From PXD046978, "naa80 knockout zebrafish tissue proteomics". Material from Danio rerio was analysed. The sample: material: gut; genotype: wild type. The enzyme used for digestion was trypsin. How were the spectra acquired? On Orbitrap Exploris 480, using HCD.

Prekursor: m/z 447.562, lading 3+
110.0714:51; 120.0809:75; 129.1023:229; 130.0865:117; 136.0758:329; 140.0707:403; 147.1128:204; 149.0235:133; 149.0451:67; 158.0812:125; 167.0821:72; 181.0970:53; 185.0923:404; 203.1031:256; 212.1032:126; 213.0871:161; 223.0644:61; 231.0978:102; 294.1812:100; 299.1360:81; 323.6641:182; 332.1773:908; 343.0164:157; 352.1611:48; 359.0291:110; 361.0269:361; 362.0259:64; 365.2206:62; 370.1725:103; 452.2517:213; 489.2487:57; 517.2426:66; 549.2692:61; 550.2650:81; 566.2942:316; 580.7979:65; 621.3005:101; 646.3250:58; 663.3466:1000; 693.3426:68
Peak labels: {"147.11": "y(1)", "693.34": "y(7)", "129.10": "y(1)-H2O", "130.09": "y(1)-NH3", "580.80": "y(11)-NH3++", "136.08": "imm. Y"}
Peptide call: YQLDKDSSVSAK
P(correct): 0.60